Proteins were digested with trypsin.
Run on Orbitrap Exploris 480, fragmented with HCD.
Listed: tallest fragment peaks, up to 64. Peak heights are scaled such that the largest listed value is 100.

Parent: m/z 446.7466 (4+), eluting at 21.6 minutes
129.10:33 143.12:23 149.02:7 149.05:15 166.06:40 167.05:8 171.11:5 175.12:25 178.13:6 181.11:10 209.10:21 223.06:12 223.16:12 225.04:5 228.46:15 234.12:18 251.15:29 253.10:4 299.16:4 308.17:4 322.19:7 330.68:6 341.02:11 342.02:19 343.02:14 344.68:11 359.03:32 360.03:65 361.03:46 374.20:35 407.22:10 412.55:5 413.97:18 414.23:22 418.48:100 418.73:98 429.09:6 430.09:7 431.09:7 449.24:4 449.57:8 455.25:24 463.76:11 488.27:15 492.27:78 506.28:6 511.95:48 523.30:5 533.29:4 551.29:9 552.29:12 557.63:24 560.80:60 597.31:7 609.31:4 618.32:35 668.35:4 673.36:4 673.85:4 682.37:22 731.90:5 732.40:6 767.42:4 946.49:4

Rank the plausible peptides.
IHAVKDHGLQAPRADR
Confidence: 99%
Could also be: none

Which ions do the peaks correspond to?
y1 175.12
a2 223.16
b2 251.15
internal-HAV 308.17
b3 322.19
y10^3+ 374.20
y7^2+ 407.22
y11^3+ 412.55
y15^4+ 418.48
y15^4+ iso1 418.73
y12^3+ 455.25
y8^2+ 463.76
y13^3+ 488.27
y9^2+ 492.27
y14^3+ 511.95
y10-NH3^2+ 552.29
y15^3+ 557.63
y10^2+ 560.80
y5-NH3 597.31
y11-H2O^2+ 609.31
y11^2+ 618.32
y6-NH3 668.35
y12-H2O^2+ 673.36
y12-NH3^2+ 673.85
y12^2+ 682.37
y13^2+ 731.90
y13^2+ iso1 732.40
y14^2+ 767.42